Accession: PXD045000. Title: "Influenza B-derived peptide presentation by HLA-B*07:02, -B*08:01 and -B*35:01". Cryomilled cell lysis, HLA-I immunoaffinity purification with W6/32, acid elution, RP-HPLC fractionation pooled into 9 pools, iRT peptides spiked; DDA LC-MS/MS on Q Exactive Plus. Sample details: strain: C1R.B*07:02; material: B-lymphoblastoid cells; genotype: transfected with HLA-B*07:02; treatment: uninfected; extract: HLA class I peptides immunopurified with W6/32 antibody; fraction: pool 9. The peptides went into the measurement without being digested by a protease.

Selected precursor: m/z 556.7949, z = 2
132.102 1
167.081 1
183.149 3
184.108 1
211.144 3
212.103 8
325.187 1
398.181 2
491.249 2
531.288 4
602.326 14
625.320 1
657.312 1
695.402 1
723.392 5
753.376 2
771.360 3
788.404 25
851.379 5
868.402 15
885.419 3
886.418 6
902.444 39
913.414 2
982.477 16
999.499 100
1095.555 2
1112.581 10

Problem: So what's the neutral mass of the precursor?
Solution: Neutral mass: 1111.575 Da; formula: (m/z − 1.00728) × 2.

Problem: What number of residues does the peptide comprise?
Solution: 9 amino acid residues.

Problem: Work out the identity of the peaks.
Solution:
999.499 → y8
902.444 → y7
788.404 → y6
982.477 → y8-17
602.326 → y5
1112.581 → parent
212.103 → PN internal
531.288 → y4
885.419 → y7-17
183.149 → a2
211.144 → b2
398.181 → PNW internal
491.249 → b8(2+)
753.376 → PNWARQ internal
184.108 → PN-28 internal
132.102 → y1
625.320 → PNWAR internal
325.187 → b3

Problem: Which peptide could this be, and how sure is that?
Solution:
- IPNWARQDL (very strong, 99%)

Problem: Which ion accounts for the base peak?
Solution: m/z 999.499 is assigned as y8, that is, the last 8 residues (PNWARQDL), charge 1+.

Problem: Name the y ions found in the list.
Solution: y1, y4, y5, y6, y7 and y8.